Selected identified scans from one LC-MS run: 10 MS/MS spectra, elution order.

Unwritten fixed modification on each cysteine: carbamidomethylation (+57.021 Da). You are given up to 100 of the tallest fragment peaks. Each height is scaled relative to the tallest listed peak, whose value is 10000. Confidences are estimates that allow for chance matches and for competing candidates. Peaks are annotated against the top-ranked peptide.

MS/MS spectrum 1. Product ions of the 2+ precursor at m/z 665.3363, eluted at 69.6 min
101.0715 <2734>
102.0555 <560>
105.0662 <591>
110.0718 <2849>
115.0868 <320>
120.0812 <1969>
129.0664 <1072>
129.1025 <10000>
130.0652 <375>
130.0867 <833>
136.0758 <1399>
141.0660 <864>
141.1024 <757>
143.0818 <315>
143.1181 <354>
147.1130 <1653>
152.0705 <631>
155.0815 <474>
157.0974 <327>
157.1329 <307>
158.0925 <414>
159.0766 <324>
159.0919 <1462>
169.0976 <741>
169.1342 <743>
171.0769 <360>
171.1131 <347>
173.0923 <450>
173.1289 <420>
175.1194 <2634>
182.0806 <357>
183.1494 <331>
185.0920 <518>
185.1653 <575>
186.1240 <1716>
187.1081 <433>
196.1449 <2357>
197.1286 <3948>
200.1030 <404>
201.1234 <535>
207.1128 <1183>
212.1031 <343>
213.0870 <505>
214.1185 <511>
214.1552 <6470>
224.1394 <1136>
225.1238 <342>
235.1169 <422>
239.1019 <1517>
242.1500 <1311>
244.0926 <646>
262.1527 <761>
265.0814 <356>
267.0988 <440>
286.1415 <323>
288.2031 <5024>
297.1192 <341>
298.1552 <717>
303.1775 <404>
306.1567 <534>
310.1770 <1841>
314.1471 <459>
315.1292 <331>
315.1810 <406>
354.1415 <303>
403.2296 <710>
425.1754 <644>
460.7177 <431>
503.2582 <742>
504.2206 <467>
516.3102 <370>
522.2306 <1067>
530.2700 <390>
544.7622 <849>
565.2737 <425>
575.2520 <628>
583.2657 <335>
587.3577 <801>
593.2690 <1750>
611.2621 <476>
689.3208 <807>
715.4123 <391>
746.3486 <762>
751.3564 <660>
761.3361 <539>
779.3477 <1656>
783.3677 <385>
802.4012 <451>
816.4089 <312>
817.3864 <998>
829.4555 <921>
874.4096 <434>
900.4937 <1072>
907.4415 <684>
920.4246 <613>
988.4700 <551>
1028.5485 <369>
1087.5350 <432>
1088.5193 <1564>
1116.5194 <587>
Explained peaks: 182.0806 is y1, 310.1770 is y2, 783.3677 is y6, 920.4246 is y7, 460.7177 is y7^2+, 1088.5193 is y9, 544.7622 is y9^2+, 242.1500 is b2, 224.1394 is b2-H2O, 225.1238 is b2-NH3, 530.2700 is b5-NH3, 746.3486 is b7-NH3, 816.4089 is b8-H2O, 817.3864 is b8-NH3, 101.0715 is a1, 214.1552 is a2, 306.1567 is int(PAH), 354.1415 is int(HTD), 425.1754 is int(AHTD), 522.2306 is int(PAHTD), 593.2690 is int(PAHTDA), 110.0718 is Imm-H, 136.0758 is Imm-Y, 159.0919 is Imm-W
Matches:
1) QLPAHTDAWKY | strong, 95%
Stretches of unproven order: Q1-L2, P3-A4, T6-W9

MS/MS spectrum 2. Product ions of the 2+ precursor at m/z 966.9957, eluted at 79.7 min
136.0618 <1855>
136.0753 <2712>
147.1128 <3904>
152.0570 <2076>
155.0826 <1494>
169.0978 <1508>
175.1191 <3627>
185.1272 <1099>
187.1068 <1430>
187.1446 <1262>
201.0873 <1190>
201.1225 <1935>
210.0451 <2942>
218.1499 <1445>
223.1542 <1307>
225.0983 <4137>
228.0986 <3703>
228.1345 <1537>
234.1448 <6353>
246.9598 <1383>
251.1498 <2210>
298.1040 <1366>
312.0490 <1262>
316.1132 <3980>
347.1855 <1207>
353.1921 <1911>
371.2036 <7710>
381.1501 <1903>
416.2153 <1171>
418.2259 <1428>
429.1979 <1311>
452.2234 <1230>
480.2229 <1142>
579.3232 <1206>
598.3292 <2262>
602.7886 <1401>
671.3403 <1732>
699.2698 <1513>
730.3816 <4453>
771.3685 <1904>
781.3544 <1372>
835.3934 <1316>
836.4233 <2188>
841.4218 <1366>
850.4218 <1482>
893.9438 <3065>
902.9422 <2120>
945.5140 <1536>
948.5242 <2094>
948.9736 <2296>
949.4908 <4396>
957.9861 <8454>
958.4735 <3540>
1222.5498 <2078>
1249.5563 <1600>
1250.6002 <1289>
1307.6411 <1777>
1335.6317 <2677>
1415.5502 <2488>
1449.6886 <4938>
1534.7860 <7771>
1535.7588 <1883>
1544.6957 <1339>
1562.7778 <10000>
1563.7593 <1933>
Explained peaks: 147.1128 is y1, 234.1448 is y2, 371.2036 is y3, 598.3292 is y5, 730.3816 is y12^2+, 1222.5498 is b11, 1335.6317 is b12, 1449.6886 is b13, 1562.7778 is b14, 850.4218 is b15^2+, 893.9438 is b16^2+, 353.1921 is y3-H2O, 228.0986 is b3-H2O, 602.7886 is b11-H2O^2+, 841.4218 is b15-H2O^2+, 1534.7860 is a14, 957.9861 is prec-H2O^2+, 958.4735 is prec-NH3^2+, 223.1542 is int(LH-CO), 225.0983 is int(HS), 228.1345 is int(IN), 251.1498 is int(LH), 452.2234 is int(NLHS)
Matches:
1) GSTIDESQRFTINLHSK | strong, 90%
Stretches of unproven order: G1-D5, E6-T11

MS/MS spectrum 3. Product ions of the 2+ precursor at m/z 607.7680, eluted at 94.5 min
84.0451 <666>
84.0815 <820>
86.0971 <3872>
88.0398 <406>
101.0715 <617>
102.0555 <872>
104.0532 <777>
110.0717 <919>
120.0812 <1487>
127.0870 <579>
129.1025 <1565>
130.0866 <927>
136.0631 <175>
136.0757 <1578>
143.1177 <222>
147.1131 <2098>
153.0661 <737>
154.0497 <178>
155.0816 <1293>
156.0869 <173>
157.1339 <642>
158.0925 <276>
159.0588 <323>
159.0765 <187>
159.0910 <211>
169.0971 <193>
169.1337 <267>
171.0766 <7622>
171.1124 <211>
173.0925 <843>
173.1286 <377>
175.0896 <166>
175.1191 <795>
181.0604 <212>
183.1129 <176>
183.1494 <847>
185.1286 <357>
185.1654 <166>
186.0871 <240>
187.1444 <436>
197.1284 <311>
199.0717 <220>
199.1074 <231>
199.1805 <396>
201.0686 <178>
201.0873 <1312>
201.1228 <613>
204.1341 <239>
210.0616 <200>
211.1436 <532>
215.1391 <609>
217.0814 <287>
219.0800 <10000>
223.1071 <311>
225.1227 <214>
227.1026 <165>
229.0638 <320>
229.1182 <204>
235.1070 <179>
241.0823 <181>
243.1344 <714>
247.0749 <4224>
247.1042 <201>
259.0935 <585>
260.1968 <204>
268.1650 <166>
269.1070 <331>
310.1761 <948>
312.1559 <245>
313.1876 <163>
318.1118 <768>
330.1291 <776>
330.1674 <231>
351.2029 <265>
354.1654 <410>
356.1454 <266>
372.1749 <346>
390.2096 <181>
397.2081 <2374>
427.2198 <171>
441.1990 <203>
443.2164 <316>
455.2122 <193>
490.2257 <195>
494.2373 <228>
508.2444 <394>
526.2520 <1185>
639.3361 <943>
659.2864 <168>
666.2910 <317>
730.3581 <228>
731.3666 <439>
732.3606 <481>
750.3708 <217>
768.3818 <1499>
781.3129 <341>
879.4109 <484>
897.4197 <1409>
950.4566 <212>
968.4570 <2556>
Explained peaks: 147.1131 is y1, 310.1761 is y2, 397.2081 is y3, 526.2520 is y4, 639.3361 is y5, 768.3818 is y6, 897.4197 is y7, 968.4570 is y8, 247.0749 is b2, 318.1118 is b3, 129.1025 is y1-H2O, 130.0866 is y1-NH3, 508.2444 is y4-H2O, 750.3708 is y6-H2O, 879.4109 is y7-H2O, 229.0638 is b2-H2O, 88.0398 is a1, 219.0800 is a2, 173.0925 is int(AE-CO), 199.0717 is int(ES-H2O), 201.0873 is int(AE), 215.1391 is int(EL-CO), 217.0814 is int(ES), 225.1227 is int(EL-H2O), 241.0823 is int(EE-H2O), 243.1344 is int(EL), 259.0935 is int(EE), 312.1559 is int(LES-H2O), 330.1291 is int(AEE), 330.1674 is int(LES), 354.1654 is int(EEL-H2O), 372.1749 is int(EEL), 443.2164 is int(AEEL), 84.0451 is Imm-E-H2O, 84.0815 is Imm-K-NH3, 86.0971 is Imm-L/I, 102.0555 is Imm-E, 104.0532 is Imm-M, 136.0757 is Imm-Y
Matches:
1) DMAEELESYK | very strong, 99%
Stretches of unproven order: D1-M2

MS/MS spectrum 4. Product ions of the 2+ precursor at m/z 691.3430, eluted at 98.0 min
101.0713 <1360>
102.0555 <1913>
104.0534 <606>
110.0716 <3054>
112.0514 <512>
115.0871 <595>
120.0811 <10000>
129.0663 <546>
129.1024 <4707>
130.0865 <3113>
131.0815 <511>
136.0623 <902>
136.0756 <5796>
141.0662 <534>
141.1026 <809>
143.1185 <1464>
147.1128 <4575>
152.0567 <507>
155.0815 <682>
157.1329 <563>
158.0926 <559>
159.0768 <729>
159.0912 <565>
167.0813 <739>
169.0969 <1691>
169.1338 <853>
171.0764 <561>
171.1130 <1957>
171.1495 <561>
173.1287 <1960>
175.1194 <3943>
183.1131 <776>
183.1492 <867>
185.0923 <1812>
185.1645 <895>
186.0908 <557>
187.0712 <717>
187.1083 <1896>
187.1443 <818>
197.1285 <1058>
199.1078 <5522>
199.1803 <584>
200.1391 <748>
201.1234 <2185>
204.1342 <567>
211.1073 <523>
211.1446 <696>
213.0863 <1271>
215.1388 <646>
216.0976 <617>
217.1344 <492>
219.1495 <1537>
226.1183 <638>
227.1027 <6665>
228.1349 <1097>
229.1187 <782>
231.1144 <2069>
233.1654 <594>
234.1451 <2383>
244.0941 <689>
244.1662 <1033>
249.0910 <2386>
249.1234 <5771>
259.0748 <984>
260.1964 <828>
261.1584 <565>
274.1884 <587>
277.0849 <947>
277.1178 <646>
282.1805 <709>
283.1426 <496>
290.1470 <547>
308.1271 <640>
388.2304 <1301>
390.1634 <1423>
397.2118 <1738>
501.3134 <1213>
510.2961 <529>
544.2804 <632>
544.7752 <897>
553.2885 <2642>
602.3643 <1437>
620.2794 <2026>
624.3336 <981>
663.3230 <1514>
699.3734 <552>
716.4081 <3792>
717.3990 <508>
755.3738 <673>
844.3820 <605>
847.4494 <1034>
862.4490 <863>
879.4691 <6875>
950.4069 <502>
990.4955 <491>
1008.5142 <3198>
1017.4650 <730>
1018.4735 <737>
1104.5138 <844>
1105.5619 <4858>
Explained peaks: 175.1194 is y1, 274.1884 is y2, 388.2304 is y3, 501.3134 is y4, 602.3643 is y5, 716.4081 is y6, 879.4691 is y7, 1008.5142 is y8, 1105.5619 is y9, 553.2885 is y9^2+, 277.1178 is b2, 158.0926 is y1-NH3, 699.3734 is y6-NH3, 862.4490 is y7-NH3, 990.4955 is y8-H2O, 544.2804 is y9-H2O^2+, 544.7752 is y9-NH3^2+, 102.0555 is a1, 249.1234 is a2, 120.0811 is Imm-F, 136.0756 is Imm-Y
Matches:
1) EFPEYNTINVR | very strong, 99%
Stretches of unproven order: E1-F2
Probably co-isolated: M(ox)ESDFMNLYSK (2+, m/z 690.80): 147.1128 is y1, 234.1451 is y2, 277.0849 is b2, 397.2118 is y3, 510.2961 is y4, 624.3336 is y5, 755.3738 is y6

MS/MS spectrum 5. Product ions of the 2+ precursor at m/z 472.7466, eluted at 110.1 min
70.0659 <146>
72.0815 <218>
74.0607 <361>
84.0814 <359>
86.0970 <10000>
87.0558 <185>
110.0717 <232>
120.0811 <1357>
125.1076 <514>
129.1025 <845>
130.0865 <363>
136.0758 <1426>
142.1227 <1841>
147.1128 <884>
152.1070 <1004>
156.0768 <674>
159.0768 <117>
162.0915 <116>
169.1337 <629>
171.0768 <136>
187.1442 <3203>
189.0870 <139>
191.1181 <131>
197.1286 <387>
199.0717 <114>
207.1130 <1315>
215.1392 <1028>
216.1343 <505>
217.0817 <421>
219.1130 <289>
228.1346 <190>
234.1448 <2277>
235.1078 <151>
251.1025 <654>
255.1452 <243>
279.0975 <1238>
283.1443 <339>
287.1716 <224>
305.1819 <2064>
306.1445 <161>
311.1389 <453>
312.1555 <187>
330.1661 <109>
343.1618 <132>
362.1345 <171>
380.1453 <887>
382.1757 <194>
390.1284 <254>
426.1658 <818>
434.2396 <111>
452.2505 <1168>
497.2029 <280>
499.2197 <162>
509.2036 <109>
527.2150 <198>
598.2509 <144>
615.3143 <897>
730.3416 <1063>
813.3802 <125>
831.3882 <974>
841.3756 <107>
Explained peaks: 156.0768 is y1, 255.1452 is y2, 235.1078 is b2, 207.1130 is a2, 343.1618 is int(NLD), 72.0815 is Imm-V, 86.0970 is Imm-L/I, 87.0558 is Imm-N, 110.0717 is Imm-H, 120.0811 is Imm-F
Matches:
1) SFNLDIVH | strong, 85%
Stretches of unproven order: S1-F2, N3-I6

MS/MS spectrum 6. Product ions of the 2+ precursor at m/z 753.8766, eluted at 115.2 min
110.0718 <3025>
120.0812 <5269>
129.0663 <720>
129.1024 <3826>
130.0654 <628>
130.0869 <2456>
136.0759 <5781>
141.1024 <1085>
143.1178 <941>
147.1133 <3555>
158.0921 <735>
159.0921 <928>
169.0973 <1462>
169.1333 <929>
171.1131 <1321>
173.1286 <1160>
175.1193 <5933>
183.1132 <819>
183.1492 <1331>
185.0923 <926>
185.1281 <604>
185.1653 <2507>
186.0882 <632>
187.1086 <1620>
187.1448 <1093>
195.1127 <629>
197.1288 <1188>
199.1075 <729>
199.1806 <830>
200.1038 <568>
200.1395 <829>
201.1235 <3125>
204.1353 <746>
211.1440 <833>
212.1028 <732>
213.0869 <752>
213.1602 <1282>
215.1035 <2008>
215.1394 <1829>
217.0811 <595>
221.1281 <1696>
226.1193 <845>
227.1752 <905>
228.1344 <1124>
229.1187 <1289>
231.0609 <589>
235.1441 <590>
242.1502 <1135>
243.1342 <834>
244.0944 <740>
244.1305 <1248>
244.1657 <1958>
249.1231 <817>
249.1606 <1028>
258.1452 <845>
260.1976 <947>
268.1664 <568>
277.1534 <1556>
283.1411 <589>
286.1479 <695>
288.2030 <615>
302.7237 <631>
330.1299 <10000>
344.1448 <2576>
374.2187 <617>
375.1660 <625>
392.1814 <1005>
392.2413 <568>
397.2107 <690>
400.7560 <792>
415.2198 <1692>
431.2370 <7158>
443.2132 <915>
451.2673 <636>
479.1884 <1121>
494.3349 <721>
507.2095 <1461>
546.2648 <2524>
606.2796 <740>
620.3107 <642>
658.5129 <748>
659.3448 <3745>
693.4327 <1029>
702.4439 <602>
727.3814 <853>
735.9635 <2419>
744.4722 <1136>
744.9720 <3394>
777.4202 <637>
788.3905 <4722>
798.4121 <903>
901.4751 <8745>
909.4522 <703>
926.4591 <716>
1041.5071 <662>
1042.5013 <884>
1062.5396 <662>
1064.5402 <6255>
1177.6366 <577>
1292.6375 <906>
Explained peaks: 175.1193 is y1, 374.2187 is y3, 431.2370 is y4, 546.2648 is y5, 659.3448 is y6, 788.3905 is y7, 901.4751 is y8, 1064.5402 is y9, 1177.6366 is y10, 1292.6375 is y11, 215.1035 is b2, 330.1299 is b3, 443.2132 is b4, 606.2796 is b5, 158.0921 is y1-NH3, 286.1479 is y2-NH3, 187.1086 is a2, 415.2198 is a4, 244.0944 is int(DGA), 344.1448 is int(DDL), 392.1814 is int(DLY), 507.2095 is int(DDLY), 136.0759 is Imm-Y
Matches:
1) VDDLYLELDGAQR | very strong, 99%
Stretches of unproven order: V1-D2, A11-Q12

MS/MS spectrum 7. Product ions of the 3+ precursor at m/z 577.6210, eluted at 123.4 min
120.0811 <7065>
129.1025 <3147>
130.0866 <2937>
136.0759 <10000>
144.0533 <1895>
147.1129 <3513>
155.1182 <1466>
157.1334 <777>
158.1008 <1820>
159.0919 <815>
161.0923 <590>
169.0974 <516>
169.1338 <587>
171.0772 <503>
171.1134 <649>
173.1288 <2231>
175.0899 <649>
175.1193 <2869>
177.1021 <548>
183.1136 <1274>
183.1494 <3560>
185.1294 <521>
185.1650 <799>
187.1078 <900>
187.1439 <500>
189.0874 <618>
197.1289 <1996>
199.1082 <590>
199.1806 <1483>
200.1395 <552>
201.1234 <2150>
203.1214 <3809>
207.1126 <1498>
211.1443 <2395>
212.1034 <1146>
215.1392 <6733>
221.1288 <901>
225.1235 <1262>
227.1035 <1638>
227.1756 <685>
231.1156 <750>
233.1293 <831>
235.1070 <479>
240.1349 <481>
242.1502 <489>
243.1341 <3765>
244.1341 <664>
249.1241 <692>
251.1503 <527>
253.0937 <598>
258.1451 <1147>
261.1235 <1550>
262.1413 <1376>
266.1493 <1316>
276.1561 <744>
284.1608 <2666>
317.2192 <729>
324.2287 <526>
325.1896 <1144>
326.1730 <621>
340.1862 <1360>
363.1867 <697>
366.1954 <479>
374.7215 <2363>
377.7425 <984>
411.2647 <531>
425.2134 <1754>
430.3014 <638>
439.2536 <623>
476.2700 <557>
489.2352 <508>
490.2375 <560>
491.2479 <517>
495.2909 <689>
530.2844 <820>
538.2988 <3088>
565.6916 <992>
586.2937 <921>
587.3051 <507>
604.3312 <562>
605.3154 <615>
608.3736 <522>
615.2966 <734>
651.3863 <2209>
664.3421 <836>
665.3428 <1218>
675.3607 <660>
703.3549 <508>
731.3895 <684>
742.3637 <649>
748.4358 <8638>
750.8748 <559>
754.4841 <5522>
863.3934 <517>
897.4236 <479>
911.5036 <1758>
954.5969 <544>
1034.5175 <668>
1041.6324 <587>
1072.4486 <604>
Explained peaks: 147.1129 is y1, 262.1413 is y2, 363.1867 is y3, 491.2479 is y4, 604.3312 is y5, 675.3607 is y6, 1034.5175 is y9, 586.2937 is y10^2+, 750.8748 is y13^2+, 231.1156 is b2, 129.1025 is y1-H2O, 130.0866 is y1-NH3, 587.3051 is y5-NH3, 742.3637 is y13-NH3^2+, 203.1214 is a2
Matches:
1) MVTDLHDMLALQTDK | strong, 90%
Stretches of unproven order: M1-V2, T3-L5, D7-L9
Probably co-isolated: ELYPLLSYR (2+, m/z 577.32): 175.1193 is y1, 243.1341 is b2, 425.2134 is y3, 538.2988 is y4, 651.3863 is y5, 748.4358 is y6, 911.5036 is y7

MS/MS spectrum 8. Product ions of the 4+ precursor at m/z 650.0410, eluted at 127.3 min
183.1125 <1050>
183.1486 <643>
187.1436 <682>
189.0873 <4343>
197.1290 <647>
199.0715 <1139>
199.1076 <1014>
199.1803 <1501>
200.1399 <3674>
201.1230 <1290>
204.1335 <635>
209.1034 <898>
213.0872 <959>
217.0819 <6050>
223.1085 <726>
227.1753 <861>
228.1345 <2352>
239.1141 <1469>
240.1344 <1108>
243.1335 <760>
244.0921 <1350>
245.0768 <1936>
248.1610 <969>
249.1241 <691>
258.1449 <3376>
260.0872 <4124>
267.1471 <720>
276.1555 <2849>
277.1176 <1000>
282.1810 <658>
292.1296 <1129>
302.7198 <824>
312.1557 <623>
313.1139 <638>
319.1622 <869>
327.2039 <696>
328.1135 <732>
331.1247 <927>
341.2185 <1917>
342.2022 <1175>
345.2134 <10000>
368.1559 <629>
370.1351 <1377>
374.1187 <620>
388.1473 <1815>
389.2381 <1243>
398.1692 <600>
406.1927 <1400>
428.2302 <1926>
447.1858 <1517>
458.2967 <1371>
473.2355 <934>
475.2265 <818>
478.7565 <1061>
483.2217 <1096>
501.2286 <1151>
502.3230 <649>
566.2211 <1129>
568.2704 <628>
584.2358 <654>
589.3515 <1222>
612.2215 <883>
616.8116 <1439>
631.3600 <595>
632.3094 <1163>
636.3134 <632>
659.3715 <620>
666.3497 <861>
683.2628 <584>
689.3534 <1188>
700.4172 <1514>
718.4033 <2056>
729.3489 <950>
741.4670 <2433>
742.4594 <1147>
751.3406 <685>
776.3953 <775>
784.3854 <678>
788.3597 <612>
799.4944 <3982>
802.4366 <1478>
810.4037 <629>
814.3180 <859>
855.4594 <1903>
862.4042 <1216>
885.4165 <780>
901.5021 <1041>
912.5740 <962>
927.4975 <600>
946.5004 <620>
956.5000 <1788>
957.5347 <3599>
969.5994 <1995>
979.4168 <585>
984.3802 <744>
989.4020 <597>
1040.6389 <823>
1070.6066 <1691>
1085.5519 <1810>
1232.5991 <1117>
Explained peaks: 276.1555 is y2, 389.2381 is y3, 502.3230 is y4, 589.3515 is y5, 718.4033 is y6, 855.4594 is y7, 428.2302 is y7^2+, 956.5000 is y8, 478.7565 is y8^2+, 1085.5519 is y9, 1232.5991 is y10, 616.8116 is y10^2+, 784.3854 is y13^2+, 885.4165 is y15^2+, 636.3134 is y16^3+, 751.3406 is y19^3+, 217.0819 is b2, 683.2628 is b12^2+, 258.1449 is y2-H2O, 199.0715 is b2-H2O, 328.1135 is b3-H2O, 189.0873 is a2, 368.1559 is int(ETH), 374.1187 is int(DEE), 483.2217 is int(STFF)
Matches:
1) TDEEDTHAMSTFFETHESLLEK | very strong, 99%
Stretches of unproven order: T1-D2, E4-T6, A8-M9, S10-F12, E21-K22

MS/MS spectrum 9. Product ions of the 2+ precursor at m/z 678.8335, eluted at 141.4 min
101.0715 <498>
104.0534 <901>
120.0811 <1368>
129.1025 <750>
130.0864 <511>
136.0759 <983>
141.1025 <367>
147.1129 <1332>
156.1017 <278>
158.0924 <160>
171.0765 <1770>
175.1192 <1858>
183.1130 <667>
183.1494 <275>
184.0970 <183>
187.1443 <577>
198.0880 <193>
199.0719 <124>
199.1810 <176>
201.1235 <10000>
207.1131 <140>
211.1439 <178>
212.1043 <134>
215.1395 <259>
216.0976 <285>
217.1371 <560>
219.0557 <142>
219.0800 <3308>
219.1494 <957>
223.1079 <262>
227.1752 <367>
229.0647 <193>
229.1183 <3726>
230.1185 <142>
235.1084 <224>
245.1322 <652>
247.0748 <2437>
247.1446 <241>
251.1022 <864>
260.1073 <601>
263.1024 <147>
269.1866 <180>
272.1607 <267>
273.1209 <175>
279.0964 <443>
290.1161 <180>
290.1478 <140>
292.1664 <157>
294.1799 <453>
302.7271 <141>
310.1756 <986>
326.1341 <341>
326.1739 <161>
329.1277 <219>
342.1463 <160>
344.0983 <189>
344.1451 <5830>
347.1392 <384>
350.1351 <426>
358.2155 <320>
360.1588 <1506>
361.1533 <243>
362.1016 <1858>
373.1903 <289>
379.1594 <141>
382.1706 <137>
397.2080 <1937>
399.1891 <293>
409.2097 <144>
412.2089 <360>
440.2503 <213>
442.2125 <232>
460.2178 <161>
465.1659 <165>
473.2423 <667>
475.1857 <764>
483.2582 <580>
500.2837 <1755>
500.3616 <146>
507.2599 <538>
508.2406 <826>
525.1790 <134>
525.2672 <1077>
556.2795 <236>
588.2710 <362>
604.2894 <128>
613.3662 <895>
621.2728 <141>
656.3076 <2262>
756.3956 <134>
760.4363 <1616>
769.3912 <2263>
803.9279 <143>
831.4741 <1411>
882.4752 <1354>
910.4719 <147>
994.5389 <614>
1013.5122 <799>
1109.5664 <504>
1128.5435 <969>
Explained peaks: 147.1129 is y1, 310.1756 is y2, 397.2080 is y3, 525.2672 is y4, 656.3076 is y5, 769.3912 is y6, 882.4752 is y7, 1013.5122 is y8, 507.2599 is y8^2+, 1128.5435 is y9, 229.1183 is b2, 344.1451 is b3, 475.1857 is b4, 588.2710 is b5, 129.1025 is y1-H2O, 130.0864 is y1-NH3, 292.1664 is y2-H2O, 508.2406 is y4-NH3, 326.1341 is b3-H2O, 201.1235 is a2, 198.0880 is int(QS-H2O), 199.1810 is int(LL-CO), 216.0976 is int(QS), 217.1371 is int(ML-CO), 219.0800 is int(DM-CO), 223.1079 is int(SY-CO), 227.1752 is int(LL), 245.1322 is int(ML), 247.0748 is int(DM), 251.1022 is int(SY), 260.1073 is int(MQ), 329.1277 is int(MQS-H2O), 347.1392 is int(MQS), 358.2155 is int(MLL), 360.1588 is int(LDM), 361.1533 is int(QSY-H2O), 373.1903 is int(LMQ), 379.1594 is int(QSY), 473.2423 is int(LDML), 101.0715 is Imm-Q, 104.0534 is Imm-M, 136.0759 is Imm-Y
Matches:
1) DLDMLLMQSYK | very strong, 99%
Stretches of unproven order: D1-L2

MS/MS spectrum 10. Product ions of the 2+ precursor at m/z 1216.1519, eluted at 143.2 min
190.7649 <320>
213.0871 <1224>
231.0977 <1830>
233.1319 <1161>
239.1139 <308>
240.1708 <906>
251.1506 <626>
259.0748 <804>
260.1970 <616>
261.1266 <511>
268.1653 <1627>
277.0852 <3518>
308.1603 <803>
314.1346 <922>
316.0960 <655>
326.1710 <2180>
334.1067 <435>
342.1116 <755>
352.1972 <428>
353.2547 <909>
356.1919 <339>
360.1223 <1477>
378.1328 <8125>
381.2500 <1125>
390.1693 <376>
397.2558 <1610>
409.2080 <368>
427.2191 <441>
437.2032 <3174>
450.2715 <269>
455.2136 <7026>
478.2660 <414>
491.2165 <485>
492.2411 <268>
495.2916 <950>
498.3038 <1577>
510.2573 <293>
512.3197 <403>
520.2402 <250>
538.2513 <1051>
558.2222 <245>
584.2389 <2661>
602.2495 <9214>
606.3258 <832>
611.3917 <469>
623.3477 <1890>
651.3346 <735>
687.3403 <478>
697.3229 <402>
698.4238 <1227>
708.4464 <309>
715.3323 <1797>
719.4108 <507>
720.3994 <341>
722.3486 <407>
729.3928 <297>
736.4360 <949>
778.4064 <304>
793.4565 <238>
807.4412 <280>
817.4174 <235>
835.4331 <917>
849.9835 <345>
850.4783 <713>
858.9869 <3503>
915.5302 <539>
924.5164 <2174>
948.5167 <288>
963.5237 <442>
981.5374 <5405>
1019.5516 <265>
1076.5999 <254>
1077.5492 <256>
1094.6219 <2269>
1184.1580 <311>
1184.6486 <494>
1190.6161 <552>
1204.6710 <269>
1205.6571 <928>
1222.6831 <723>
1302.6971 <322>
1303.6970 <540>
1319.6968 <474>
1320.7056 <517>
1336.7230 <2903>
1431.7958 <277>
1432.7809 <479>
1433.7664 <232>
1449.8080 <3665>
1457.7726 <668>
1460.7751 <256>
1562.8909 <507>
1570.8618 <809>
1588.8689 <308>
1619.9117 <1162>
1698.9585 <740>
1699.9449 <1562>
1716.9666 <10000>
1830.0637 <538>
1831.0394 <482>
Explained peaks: 260.1970 is y2, 397.2558 is y3, 498.3038 is y4, 611.3917 is y5, 698.4238 is y6, 924.5164 is y8, 981.5374 is y9, 1094.6219 is y10, 1222.6831 is y11, 1336.7230 is y12, 1449.8080 is y13, 1562.8909 is y14, 1619.9117 is y15, 1716.9666 is y16, 858.9869 is y16^2+, 1830.0637 is y17, 915.5302 is y17^2+, 326.1710 is b3, 455.2136 is b4, 602.2495 is b5, 715.3323 is b6, 963.5237 is y9-H2O, 1204.6710 is y11-H2O, 1205.6571 is y11-NH3, 1319.6968 is y12-NH3, 1431.7958 is y13-H2O, 1432.7809 is y13-NH3, 1698.9585 is y16-H2O, 1699.9449 is y16-NH3, 849.9835 is y16-H2O^2+, 850.4783 is y16-NH3^2+, 308.1603 is b3-H2O, 437.2032 is b4-H2O, 538.2513 is b5-CH4SO, 584.2389 is b5-H2O, 651.3346 is b6-CH4SO, 697.3229 is b6-H2O, 427.2191 is a4, 687.3403 is a6, 1184.1580 is prec-CH4SO^2+, 213.0871 is int(TE-H2O), 231.0977 is int(TE), 233.1319 is int(M(ox)L-CO), 239.1139 is int(TH), 251.1506 is int(HL), 259.0748 is int(EM(ox)-H2O), 261.1266 is int(M(ox)L), 268.1653 is int(LPG), 277.0852 is int(EM(ox)), 314.1346 is int(PES), 352.1972 is int(LTH), 356.1919 is int(LNQ), 360.1223 is int(TEM(ox)-H2O), 378.1328 is int(TEM(ox)), 381.2500 is int(LPGI), 390.1693 is int(EM(ox)L), 491.2165 is int(ITEM(ox)), 495.2916 is int(PGILN), 623.3477 is int(PGILNQ), 1320.7056 is y12-NH3 M+1
Matches:
1) (pyro)-QITEM(ox)LPGILNQLGPESLTHLK | very strong, 99%
Stretches of unproven order: Q1-T3, P15-E16, L21-K22

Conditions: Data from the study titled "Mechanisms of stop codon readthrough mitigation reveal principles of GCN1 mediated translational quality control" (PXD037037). Organisms in this study: Caenorhabditis elegans and Homo sapiens. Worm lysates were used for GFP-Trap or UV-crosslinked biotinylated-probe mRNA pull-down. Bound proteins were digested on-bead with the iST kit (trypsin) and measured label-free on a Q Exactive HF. The protease here was trypsin. Instrument and fragmentation method: Q Exactive HF, HCD.